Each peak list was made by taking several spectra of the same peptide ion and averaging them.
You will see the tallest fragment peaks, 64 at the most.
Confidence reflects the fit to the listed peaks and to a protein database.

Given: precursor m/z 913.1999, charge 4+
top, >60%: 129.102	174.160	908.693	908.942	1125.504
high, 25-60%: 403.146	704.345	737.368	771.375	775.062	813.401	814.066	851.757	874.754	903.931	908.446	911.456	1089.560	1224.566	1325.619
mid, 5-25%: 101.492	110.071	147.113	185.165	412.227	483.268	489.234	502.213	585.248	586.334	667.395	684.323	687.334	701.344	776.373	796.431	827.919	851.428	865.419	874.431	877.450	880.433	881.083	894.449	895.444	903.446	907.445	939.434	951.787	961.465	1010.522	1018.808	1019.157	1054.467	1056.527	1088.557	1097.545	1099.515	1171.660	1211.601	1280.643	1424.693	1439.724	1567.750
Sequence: RRPGMYTDTTRPN(deam)HLGQEVIDNSVDEALAGHAK, probability 90%
PTMs: deamidation on N13
Calculated mass: 3648.7703 Da
Bond coverage: 13 of 32
Taxon: Escherichia coli
Fragment ions: H immonium at 110.071, y1-H2O at 129.102, y1 at 147.113, y4 at 412.227, y5 at 483.268, b8 2+ at 489.234, y7 at 667.395, y8 at 796.431, b22 3+ at 851.757, y9-NH3 at 894.449, parent-H2O 4+ at 908.693, parent-NH3 4+ at 908.942, y9 at 911.456, y10 at 1010.522, b27 3+ at 1018.808, b27 3+ 13C at 1019.157, b18 2+ at 1056.527, y11 at 1097.545, y12 at 1211.601, y14 at 1439.724

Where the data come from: The sample was taken from Escherichia coli. Fragmentation mode: HCD.